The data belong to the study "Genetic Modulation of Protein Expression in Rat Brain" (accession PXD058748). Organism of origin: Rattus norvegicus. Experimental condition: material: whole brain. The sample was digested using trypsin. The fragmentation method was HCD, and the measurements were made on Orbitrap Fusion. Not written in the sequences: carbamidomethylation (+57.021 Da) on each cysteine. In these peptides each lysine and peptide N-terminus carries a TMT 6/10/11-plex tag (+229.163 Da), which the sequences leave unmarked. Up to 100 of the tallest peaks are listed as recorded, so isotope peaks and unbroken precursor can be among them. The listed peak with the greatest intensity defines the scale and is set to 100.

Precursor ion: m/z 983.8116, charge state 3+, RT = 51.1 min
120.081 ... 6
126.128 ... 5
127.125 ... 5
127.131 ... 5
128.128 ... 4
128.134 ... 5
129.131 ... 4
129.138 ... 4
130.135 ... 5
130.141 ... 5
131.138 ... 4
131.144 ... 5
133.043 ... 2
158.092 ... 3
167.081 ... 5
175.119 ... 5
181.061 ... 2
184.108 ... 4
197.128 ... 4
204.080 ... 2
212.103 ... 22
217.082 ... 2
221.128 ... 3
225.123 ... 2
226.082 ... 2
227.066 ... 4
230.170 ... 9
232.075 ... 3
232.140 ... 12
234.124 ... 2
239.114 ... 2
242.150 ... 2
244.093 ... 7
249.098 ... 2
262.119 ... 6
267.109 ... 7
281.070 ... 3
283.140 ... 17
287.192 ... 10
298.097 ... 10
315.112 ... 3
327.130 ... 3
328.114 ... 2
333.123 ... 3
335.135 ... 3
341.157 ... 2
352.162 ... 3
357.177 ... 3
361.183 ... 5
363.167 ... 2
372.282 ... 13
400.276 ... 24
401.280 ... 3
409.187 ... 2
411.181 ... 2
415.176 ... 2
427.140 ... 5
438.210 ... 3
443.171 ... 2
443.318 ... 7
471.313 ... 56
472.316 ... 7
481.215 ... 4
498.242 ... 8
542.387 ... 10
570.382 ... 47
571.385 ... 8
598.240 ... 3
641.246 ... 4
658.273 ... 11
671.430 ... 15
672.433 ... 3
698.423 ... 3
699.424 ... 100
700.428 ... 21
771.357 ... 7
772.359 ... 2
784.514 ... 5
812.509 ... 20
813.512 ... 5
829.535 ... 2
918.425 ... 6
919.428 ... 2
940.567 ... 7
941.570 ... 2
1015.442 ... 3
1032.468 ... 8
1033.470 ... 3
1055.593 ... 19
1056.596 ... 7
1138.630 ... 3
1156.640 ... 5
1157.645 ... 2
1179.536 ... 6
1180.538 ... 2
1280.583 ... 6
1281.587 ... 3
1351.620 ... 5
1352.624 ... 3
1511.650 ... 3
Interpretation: GIAVEIQDTPNACATFNFLCHEGR
Confidence in the match: 0.99
Modified residues: only the fixed ones
Intensity explained: 93%
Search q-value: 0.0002
Observed mass: 2948.413 Da
Order not fixed by the main ion series: P10-A12
Peak labels: 120.081 imm. F, 126.128 reporter ion, 127.125 reporter ion, 127.131 reporter ion, 128.128 reporter ion, 128.134 reporter ion, 129.131 reporter ion, 129.138 reporter ion, 130.135 reporter ion, 130.141 reporter ion, 131.138 reporter ion, 131.144 reporter ion, 133.043 imm. C(cam), 158.092 y1-NH3, 175.119 y1, 184.108 int PN-CO, 204.080 int AC-CO, 212.103 int PN, 217.082 int DT, 230.170 cleaved tag, 232.075 int AC, 232.140 y2, 234.124 int FN-CO, 239.114 int HE-CO, 242.150 int IQ, 244.093 int QD, 249.098 int HE-H2O, 262.119 int FN, 267.109 int HE, 283.140 int PNA, 287.192 b1, 298.097 int CH, 315.112 int CAT-H2O, 333.123 int CAT, 357.177 int IQD, 361.183 y3, 363.167 int TFN, 372.282 a2, 400.276 b2, 401.280 b2 isotope, 409.187 int FNF, 411.181 int LCH, 427.140 int CHE, 443.171 int PNAC, 443.318 a3, 471.313 b3, 472.316 b3 isotope, 481.215 y4-NH3, 498.242 y4, 542.387 a4, 570.382 b4, 571.385 b4 isotope, 641.246 y5-NH3, 658.273 y5, 671.430 a5, 672.433 a5 isotope, 699.424 b5, 700.428 b5 isotope, 771.357 y6, 772.359 y6 isotope, 784.514 a6, 812.509 b6, 813.512 b6 isotope, 918.425 y7, 919.428 y7 isotope, 940.567 b7, 941.570 b7 isotope, 1015.442 y8-NH3, 1032.468 y8, 1033.470 y8 isotope, 1055.593 b8, 1056.596 b8 isotope, 1138.630 b9-H2O, 1156.640 b9, 1157.645 b9 isotope, 1179.536 y9, 1180.538 y9 isotope, 1280.583 y10, 1281.587 y10 isotope, 1351.620 y11, 1352.624 y11 isotope, 1511.650 y12